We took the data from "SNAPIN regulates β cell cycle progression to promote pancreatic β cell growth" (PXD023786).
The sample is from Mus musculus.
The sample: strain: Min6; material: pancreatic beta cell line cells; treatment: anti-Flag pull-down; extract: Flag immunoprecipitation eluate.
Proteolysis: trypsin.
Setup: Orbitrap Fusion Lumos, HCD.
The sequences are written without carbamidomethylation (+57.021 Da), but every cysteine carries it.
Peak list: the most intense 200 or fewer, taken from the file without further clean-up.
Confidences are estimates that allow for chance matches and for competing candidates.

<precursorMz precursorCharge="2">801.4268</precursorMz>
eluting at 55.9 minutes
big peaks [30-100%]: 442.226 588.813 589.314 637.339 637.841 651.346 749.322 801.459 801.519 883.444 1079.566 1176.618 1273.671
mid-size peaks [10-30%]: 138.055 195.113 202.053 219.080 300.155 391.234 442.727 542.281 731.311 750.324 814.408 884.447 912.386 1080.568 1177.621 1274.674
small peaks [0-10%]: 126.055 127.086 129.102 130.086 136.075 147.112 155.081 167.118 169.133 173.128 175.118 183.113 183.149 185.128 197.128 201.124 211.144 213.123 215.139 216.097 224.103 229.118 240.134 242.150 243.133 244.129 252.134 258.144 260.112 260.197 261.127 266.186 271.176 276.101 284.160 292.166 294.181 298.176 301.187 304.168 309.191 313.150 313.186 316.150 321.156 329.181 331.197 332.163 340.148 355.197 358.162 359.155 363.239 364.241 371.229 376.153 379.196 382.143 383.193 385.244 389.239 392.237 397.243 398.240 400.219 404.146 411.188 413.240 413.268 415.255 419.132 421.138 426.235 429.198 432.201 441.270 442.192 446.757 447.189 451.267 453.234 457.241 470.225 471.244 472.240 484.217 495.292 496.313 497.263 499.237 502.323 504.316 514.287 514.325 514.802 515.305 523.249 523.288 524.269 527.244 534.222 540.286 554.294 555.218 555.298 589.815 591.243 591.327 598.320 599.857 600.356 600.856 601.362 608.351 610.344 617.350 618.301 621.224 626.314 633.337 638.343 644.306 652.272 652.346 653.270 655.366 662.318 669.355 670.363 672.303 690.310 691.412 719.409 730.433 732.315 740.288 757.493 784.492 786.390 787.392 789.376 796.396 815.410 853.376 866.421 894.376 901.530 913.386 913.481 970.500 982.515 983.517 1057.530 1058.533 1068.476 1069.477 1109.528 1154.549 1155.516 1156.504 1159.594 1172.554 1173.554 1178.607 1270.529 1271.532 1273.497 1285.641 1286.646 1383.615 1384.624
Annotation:
y2 +PC: 276.10
y3 +R: 432.20
y5 +SV: 618.30
y7 +PA: 786.39
y8 +P: 883.44
y8 2+: 442.23
y9 +V: 982.52
y10 +P: 1079.57
y10 2+: 540.29
y11 +P: 1176.62
y11 2+: 588.81
y12 +P: 1273.67
y12 2+: 637.34
b2 +LS: 201.12
b3 +G: 258.14
b4 +A: 329.18
b5 +P: 426.24
b6 +P: 523.29
b8 +PV: 719.41
y8-NH3: 866.42
y11-NH3: 1159.59
b2-H2O: 183.11
b3-H2O: 240.13
b14-NH3 2+: 655.37
a2: 173.13
a4: 301.19
a5: 398.24
a6: 495.29
a8: 691.41
int(PP-CO): 167.12
int(PV-CO): 169.13
int(PP): 195.11
int(PV): 197.13
int(SGA): 216.10
int(PPP): 292.17
int(PPV): 294.18
int(SGAP): 313.15
int(PASV): 355.20
int(PPPV): 391.23
int(PPASVR): 608.35
int(PPPV) iso1: 392.24
y8 2+ iso1: 442.73
y11 2+ iso1: 589.31
y11 2+ iso2: 589.82
y12 2+ iso1: 637.84
y12 2+ iso2: 638.34
y7 iso1: 787.39
y8 iso1: 884.45
y9 iso1: 983.52
y10 iso1: 1080.57
y11 iso1: 1177.62
y12 iso1: 1274.67
Candidate: LSGAPPPVPPASVRPC
Probability: 99%
Other contenders: nothing close
Molecular formula: C71H116N20O20S
Calculated monoisotopic mass: 1600.8395 Da
Mass error: -0.3 ppm
Intensity explained: 50%
Backbone bonds with an ion: 11 of 15
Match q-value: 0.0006
Protein match: BLOC-1-related complex subunit 6 (Borcs6, Q9D6W8)
Protein's organism: Mus musculus
Observed mass: 1600.839 Da